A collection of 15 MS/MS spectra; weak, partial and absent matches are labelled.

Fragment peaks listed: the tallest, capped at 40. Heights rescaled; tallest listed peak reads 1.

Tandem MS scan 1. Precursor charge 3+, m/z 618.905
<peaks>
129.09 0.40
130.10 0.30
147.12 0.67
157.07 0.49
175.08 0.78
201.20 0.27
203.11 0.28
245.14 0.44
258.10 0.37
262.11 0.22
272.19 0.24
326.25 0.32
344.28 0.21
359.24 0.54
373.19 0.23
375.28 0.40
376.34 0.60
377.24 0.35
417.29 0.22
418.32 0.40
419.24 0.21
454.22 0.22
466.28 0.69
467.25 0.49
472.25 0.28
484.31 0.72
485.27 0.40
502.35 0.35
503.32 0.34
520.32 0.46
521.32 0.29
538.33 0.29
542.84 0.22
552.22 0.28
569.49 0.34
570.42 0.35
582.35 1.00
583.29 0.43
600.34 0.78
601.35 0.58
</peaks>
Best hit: SDS(+79.97)DSSHNEEAKEPDK (very low, 35%) or SDSDSS(+79.97)HNEEAKEPDK (very low, 30%) or SDSDS(+79.97)SHNEEAKEPDK (very low, 25%) or S(+79.97)DSDSSHNEEAKEPDK (very low, 5%)
Localization is not certain.
Protein match: GRB10-interacting GYF protein 2 (Gigyf2, Q6Y7W8)
Organism: Mus musculus
Precursor neutral mass: 1853.693 Da
Assignments (top candidate): 147.12 -> y1; 262.11 -> y2; 359.24 -> y3; 344.28 -> y6^2; 203.11 -> b2; 520.32 -> b9^2; 272.19 -> b3-H3PO4; 175.08 -> a2

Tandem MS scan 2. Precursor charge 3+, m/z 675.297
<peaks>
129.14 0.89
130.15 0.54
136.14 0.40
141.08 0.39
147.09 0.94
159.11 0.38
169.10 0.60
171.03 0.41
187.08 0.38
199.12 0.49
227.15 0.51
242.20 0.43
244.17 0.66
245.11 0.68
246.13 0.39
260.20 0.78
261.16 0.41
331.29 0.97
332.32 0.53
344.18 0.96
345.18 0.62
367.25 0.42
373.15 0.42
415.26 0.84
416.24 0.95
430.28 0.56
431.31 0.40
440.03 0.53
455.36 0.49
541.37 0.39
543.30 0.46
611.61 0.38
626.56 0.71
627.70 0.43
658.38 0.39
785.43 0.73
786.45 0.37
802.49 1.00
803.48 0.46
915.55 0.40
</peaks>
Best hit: none found
Precursor neutral mass: 2022.869 Da

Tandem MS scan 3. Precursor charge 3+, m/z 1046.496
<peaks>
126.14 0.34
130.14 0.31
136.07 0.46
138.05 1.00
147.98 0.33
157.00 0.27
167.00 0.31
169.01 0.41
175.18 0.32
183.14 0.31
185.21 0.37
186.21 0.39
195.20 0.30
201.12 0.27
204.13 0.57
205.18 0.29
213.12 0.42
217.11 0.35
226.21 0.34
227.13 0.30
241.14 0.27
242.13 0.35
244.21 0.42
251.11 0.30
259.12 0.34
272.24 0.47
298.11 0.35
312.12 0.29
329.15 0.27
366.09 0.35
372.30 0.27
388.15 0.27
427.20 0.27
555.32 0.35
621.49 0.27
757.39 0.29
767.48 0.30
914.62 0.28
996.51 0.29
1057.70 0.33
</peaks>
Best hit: not identified
Precursor neutral mass: 3136.466 Da

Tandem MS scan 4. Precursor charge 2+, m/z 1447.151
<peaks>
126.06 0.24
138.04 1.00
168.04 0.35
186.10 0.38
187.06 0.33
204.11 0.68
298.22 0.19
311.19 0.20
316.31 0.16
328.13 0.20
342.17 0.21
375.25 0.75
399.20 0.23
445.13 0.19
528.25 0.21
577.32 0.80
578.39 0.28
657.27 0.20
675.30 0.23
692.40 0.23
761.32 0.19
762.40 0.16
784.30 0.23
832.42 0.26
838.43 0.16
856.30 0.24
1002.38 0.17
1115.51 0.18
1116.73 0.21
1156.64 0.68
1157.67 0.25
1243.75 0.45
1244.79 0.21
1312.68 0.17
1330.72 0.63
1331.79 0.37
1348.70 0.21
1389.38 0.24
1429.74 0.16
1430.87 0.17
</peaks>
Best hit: no reliable match
Precursor neutral mass: 2892.287 Da

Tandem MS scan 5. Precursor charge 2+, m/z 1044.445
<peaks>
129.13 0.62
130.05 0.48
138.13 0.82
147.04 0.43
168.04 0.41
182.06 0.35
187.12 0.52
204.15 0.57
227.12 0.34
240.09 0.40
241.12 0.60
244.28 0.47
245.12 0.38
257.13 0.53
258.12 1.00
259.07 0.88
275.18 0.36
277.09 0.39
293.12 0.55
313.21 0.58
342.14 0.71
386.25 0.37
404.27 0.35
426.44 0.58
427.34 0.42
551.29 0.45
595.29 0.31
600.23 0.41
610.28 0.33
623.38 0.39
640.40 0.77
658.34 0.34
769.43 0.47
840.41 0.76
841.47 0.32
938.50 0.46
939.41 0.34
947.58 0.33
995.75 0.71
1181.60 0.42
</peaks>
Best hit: RSS(+79.97)LVDEAPEDEEFEQK (moderate, 80%) or RS(+79.97)SLVDEAPEDEEFEQK (very low, 20%)
Localization is not certain.
Protein match: Pericentriolar material 1 protein (Pcm1, Q9R0L6)
Organism: Mus musculus
Precursor neutral mass: 2086.875 Da
Assignments (top candidate): 147.04 -> y1; 275.18 -> y2; 404.27 -> y3; 551.29 -> y4; 244.28 -> b2; 623.38 -> b5; 938.50 -> b8; 257.13 -> y2-H2O; 227.12 -> b2-NH3; 313.21 -> b3-H3PO4; 426.44 -> b4-H3PO4; 640.40 -> b6-H3PO4; 769.43 -> b7-H3PO4; 840.41 -> b8-H3PO4; 1181.60 -> b11-H3PO4; 129.13 -> a1 or y1-H2O; 995.75 -> p-H3PO4^2; 841.47 -> b8-H3PO4 13C; 939.41 -> b8 13C

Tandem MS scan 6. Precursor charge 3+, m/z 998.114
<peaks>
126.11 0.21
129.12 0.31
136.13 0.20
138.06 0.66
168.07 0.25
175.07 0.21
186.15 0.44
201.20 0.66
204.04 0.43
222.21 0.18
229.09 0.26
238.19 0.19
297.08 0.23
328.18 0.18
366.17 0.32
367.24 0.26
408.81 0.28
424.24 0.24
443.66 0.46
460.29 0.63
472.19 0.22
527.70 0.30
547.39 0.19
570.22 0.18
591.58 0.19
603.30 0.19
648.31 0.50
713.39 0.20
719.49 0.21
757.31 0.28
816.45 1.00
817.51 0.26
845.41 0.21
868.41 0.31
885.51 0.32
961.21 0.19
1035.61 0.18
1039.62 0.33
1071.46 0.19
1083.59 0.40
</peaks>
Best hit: unassigned
Precursor neutral mass: 2991.320 Da

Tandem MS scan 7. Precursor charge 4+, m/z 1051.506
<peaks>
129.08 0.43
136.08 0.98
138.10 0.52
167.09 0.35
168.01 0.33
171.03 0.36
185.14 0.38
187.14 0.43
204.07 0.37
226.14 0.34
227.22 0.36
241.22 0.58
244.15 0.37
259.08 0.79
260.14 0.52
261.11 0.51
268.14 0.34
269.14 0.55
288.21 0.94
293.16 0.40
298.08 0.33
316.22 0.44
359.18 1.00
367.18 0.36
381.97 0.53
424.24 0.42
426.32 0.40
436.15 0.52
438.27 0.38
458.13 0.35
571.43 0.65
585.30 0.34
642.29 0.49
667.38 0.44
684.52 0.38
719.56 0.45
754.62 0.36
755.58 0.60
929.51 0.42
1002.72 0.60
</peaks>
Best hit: not identified
Precursor neutral mass: 4201.995 Da

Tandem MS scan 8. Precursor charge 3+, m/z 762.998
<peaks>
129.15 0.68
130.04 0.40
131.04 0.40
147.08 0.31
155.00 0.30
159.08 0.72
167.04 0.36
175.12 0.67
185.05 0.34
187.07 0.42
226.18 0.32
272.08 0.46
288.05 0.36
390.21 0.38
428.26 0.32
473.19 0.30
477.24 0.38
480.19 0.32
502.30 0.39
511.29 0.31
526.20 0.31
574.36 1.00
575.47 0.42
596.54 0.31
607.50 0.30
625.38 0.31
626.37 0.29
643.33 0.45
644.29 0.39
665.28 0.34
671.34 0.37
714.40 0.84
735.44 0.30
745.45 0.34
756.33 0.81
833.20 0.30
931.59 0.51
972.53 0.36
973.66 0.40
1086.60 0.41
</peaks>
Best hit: no confident match
Precursor neutral mass: 2285.972 Da

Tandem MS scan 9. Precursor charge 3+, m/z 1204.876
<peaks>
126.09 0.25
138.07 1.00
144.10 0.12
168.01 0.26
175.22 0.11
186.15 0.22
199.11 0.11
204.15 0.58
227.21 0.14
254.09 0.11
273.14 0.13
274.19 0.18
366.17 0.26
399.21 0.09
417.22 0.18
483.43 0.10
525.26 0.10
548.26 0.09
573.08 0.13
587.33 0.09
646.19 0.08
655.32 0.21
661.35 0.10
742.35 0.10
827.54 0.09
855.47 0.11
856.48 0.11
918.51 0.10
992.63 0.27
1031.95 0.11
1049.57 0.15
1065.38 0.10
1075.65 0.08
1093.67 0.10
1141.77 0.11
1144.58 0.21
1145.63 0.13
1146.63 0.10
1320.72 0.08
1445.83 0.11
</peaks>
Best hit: not identified
Precursor neutral mass: 3611.606 Da

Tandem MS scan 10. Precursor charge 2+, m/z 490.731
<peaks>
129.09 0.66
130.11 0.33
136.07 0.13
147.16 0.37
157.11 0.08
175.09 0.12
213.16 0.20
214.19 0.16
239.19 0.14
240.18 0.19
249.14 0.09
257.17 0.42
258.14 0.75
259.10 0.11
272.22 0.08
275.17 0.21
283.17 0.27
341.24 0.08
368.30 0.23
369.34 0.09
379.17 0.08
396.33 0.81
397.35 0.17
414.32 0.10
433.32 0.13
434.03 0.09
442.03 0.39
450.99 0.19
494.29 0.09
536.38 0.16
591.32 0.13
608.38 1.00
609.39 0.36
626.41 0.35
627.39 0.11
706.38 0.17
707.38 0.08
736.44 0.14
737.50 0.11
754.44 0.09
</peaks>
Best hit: QQPNT(+79.97)GKK (high, 95%)
Modifications: phosphorylation on T5
Explained intensity: 48%
Protein match: Integrin beta-4 (Itgb4, A2A863)
Organism: Mus musculus
Precursor neutral mass: 979.447 Da
Assignments: 147.16 -> y1; 275.17 -> y2; 257.17 -> b2; 706.38 -> b6; 129.09 -> y1-H2O; 626.41 -> y6-H3PO4; 754.44 -> y7-H3PO4; 239.19 -> b2-H2O; 240.18 -> b2-NH3; 608.38 -> b6-H3PO4; 736.44 -> b7-H3PO4; 442.03 -> p-H3PO4^2; 609.39 -> b6-H3PO4 13C; 707.38 -> b6 13C

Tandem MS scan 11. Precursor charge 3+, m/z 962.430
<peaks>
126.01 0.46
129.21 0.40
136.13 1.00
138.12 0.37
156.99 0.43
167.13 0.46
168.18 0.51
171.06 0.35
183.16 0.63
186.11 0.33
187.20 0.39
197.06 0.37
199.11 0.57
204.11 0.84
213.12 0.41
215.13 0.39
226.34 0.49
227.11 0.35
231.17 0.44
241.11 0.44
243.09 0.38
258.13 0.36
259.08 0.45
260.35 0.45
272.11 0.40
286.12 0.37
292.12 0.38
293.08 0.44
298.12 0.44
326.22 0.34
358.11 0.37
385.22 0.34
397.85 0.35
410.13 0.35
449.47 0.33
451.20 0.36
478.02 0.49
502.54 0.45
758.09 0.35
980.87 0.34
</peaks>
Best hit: no peptide assigned
Precursor neutral mass: 2884.268 Da

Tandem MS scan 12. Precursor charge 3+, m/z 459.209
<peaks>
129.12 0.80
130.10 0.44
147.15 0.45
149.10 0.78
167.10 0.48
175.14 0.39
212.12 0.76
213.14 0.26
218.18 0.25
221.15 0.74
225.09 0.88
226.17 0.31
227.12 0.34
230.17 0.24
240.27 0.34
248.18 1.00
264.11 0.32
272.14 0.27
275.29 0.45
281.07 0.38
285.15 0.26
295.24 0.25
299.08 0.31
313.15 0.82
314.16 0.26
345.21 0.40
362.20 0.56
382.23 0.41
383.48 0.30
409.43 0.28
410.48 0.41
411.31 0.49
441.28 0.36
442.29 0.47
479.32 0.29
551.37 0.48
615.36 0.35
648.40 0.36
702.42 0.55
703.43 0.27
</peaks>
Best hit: SKS(+79.97)PPPPEEEAK (moderate, 70%) or S(+79.97)KSPPPPEEEAK (very low, 25%)
Localization is not certain.
Protein match: Heterogeneous nuclear ribonucleoprotein U-like protein 2 (Hnrnpul2, Q00PI9)
Organism: Mus musculus
Precursor neutral mass: 1374.605 Da
Assignments (top candidate): 147.15 -> y1; 218.18 -> y2; 702.42 -> y6; 615.36 -> b11^2; 129.12 -> y1-H2O; 285.15 -> b3-H3PO4; 382.23 -> b4-H3PO4; 479.32 -> b5-H3PO4; 703.43 -> y6 13C

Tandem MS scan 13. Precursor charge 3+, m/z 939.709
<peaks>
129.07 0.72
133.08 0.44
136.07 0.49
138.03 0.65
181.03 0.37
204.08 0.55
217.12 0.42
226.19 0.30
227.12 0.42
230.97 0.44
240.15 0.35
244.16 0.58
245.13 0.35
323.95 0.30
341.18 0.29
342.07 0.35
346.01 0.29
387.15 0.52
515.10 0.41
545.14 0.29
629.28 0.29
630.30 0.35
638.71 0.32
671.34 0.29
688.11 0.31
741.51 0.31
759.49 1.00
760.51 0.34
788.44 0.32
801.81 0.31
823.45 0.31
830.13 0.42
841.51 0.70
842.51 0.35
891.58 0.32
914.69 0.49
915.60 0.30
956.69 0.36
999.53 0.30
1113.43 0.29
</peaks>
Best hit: unassigned
Precursor neutral mass: 2816.105 Da

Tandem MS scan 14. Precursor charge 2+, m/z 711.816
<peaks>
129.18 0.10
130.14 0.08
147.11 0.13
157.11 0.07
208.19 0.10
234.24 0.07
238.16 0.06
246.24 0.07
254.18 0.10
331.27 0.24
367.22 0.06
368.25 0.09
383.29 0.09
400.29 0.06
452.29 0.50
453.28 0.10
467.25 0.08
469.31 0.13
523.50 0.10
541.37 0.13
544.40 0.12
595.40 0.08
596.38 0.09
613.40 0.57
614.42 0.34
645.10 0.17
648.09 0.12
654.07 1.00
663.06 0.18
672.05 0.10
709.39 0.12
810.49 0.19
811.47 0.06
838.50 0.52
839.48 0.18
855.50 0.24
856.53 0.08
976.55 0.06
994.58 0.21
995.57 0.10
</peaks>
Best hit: RPESAPAESS(+79.97)PSK (moderate, 80%) or RPESAPAES(+79.97)SPSK (very low, 20%)
Localization is not certain.
Protein match: Son of sevenless homolog 1 (Sos1, Q62245)
Organism: Mus musculus
Precursor neutral mass: 1421.617 Da
Assignments (top candidate): 147.11 -> y1; 234.24 -> y2; 331.27 -> y3; 254.18 -> b2; 383.29 -> b3; 541.37 -> b5; 709.39 -> b7; 838.50 -> b8; 595.40 -> b11^2; 400.29 -> y4-H3PO4; 855.50 -> y9-H3PO4; 452.29 -> b4-H2O; 994.58 -> b10-H3PO4; 810.49 -> a8; 129.18 -> a1 or y1-H2O; 663.06 -> p-H3PO4^2; 839.48 -> b8 13C; 856.53 -> y9-H3PO4 13C; 995.57 -> b10-H3PO4 13C

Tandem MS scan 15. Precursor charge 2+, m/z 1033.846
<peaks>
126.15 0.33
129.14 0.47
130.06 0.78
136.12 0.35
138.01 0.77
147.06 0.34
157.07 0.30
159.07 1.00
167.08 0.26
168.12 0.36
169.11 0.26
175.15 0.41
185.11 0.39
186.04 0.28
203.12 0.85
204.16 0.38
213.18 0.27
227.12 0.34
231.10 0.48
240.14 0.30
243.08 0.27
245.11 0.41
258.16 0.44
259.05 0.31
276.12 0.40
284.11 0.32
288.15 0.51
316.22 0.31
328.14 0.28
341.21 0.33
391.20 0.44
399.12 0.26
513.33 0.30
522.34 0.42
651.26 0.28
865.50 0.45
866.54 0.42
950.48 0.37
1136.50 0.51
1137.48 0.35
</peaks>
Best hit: unassigned
Precursor neutral mass: 2065.677 Da

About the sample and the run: The sample comes from Mus musculus. Spectra were acquired on Orbitrap Fusion Lumos. Fragments were measured at unit resolution, so match them within 0.5 m/z.